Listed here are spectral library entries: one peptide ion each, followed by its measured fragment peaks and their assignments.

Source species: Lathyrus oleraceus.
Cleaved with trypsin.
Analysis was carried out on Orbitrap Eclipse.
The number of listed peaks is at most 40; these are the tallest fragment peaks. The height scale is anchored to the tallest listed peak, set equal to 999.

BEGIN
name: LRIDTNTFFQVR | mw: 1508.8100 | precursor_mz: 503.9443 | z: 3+
120.081; 576 (immonium F)
158.093; 35 (y1-NH3)
175.119; 136 (y1)
221.129; 53
253.166; 86 (b2-NH3)
257.161; 48 (y2-NH3)
267.150; 36
270.193; 45 (b2)
274.188; 106 (y2)
275.161; 26 (y4^2)
276.135; 64 (int. FQ)
293.129; 45
367.208; 30
376.210; 37
384.236; 26 (y3-H2O)
384.723; 32
385.221; 112 (y3-NH3)
398.720; 49 (b7-H2O^2)
402.247; 300 (y3)
407.726; 31 (b7^2)
449.745; 25
458.258; 84
458.753; 107
498.304; 201 (b4)
532.289; 48 (y4-NH3)
549.316; 999 (y4)
581.342; 55 (b5-H2O)
599.353; 129 (b5)
616.378; 45
685.400; 35 (a6)
696.384; 349 (y5)
713.395; 334 (b6)
753.423; 90
770.421; 75
786.448; 106 (a7)
796.432; 140 (b7-H2O)
797.432; 146 (y6)
814.443; 160 (b7)
944.487; 27 (b8-NH3)
961.512; 26 (b8)
END
Probability correct: 0.99

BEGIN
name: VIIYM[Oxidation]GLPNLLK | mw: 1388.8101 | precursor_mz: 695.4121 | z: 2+
120.081; 130
129.102; 97 (y1-H2O)
130.086; 62 (y1-NH3)
136.076; 197 (immonium Y)
147.113; 112 (y1)
185.165; 995 (a2)
199.181; 60
212.104; 99 (int. PN)
213.160; 715 (b2)
230.082; 90
249.160; 262 (int. IY-CO)
260.197; 96 (y2)
277.154; 81 (int. IY)
311.106; 105 (int. YM[Oxidation])
318.148; 55 (int. M[Oxidation]GL)
325.187; 168 (int. LPN)
326.244; 241 (b3)
368.127; 74 (int. YM[Oxidation]G)
424.189; 61 (int. IYM[Oxidation])
438.272; 107 (int. LPNL)
451.264; 91 (y8^2)
453.219; 83
481.214; 107 (int. IYM[Oxidation]G)
495.287; 65
500.797; 56 (y9-CH4SO^2)
532.794; 290 (y9^2)
567.348; 68 (y5-NH3)
584.377; 999 (y5)
672.381; 69
697.459; 103 (y6)
754.482; 827 (y7)
805.395; 84
837.516; 273 (y8-CH4SO)
854.472; 59
901.515; 548 (y8)
918.477; 85
1000.579; 498 (y9-CH4SO)
1064.575; 646 (y9)
1113.663; 284 (y10-CH4SO)
1177.661; 385 (y10)
END
Probability correct: 0.99

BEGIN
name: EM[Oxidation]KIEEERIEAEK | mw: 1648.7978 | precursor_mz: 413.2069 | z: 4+
102.054; 227 (a1)
129.102; 999 (y1-H2O)
130.086; 451 (y1-NH3)
143.118; 104
147.113; 396 (y1)
175.119; 102
195.076; 541
204.634; 519
218.150; 122
236.633; 179
249.099; 211
258.146; 142 (y2-H2O)
323.173; 215
340.200; 270
347.194; 135 (y3)
348.739; 103
404.198; 179
404.256; 179
436.259; 260
437.738; 219 (y7^2)
493.256; 161 (y8-H2O^2)
500.263; 143 (b4-H2O)
502.261; 302 (y8^2)
526.230; 105
548.772; 166
557.778; 363 (y9-H2O^2)
559.413; 128
566.782; 239 (y9^2)
623.325; 126 (y10^2)
639.316; 123
657.326; 111
728.368; 189
768.362; 187
786.371; 125
829.417; 117
839.401; 181
857.412; 259
940.449; 125
968.446; 168
986.457; 153
END
Probability correct: 0.99

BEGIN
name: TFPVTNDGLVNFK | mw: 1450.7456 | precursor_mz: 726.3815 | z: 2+
120.080; 105 (immonium F)
129.102; 72 (y1-H2O)
136.075; 95
147.112; 95 (y1)
169.133; 577 (int. PV-CO)
173.128; 154
197.128; 266 (int. PV)
211.180; 214
221.128; 672 (a2)
239.175; 91
249.123; 132 (b2)
294.181; 84 (y2)
298.176; 110 (int. PVT)
408.224; 191 (y3)
440.723; 102
482.254; 116
507.292; 149 (y4)
527.247; 84 (int. PVTND)
593.316; 137 (y11-H2O^2)
602.322; 850 (y11^2)
609.319; 116
613.344; 205
614.347; 235
677.398; 238 (y6)
721.319; 106
783.392; 86
792.428; 127 (y7)
796.416; 81
856.435; 138
857.434; 190
868.388; 150
880.439; 219
893.415; 88
894.433; 153
906.467; 193 (y8)
913.499; 121
999.341; 82
1007.513; 999 (y9)
1106.583; 191 (y10)
1203.637; 415 (y11)
END
Probability correct: 0.99

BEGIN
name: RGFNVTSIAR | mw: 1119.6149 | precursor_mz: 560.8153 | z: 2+
84.080; 44
86.096; 104 (immonium L/I)
120.080; 39 (immonium F)
129.101; 121
136.075; 77
147.112; 51
157.108; 65 (y1-H2O)
158.091; 49 (y1-NH3)
175.118; 326 (y1)
201.122; 40 (int. VT)
229.129; 84 (y2-NH3)
290.082; 42
312.118; 44
372.694; 43 (b7-H2O^2)
429.237; 34 (b8-H2O^2)
530.288; 35 (y5-NH3)
531.291; 58
538.802; 104
547.320; 68 (y5)
551.807; 155 (prec-H2O^2)
552.302; 999 (prec-NH3^2)
564.281; 43
574.310; 37 (b5)
646.386; 39 (y6)
675.360; 42 (b6)
677.355; 51
678.358; 85
732.392; 34
744.381; 57 (b7-H2O)
745.357; 34 (b7-NH3)
760.422; 34 (y7)
762.389; 129 (b7)
847.479; 88 (a8)
875.472; 98 (b8)
878.477; 60
907.496; 40 (y8)
918.515; 131 (a9)
946.510; 186 (b9)
964.522; 207 (y9)
1061.573; 42
END
Probability correct: 0.99

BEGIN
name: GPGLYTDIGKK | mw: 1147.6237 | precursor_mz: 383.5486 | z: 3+
84.044; 167
84.081; 261 (immonium K-NH3)
86.096; 466 (immonium L/I)
102.055; 139
120.081; 436
127.086; 574 (a2)
129.102; 762 (y1-H2O)
130.086; 172 (y1-NH3)
136.075; 999 (immonium Y)
143.118; 794
147.113; 259 (y1)
155.081; 278 (b2)
175.119; 563
186.124; 479
201.123; 135
212.103; 207 (b3)
230.130; 363
231.113; 464
246.156; 493
268.166; 158 (int. PGL)
275.208; 128 (y2)
297.193; 287
332.230; 699 (y3)
359.241; 265
360.244; 339
374.207; 942
380.146; 132 (int. YTD)
445.314; 510 (y4)
460.257; 164
471.276; 200
472.262; 330
473.257; 266
488.281; 182
489.286; 430
490.289; 547
560.341; 373 (y5)
582.271; 213
637.355; 281
661.389; 519 (y6)
824.451; 466 (y7)
END
Probability correct: 0.99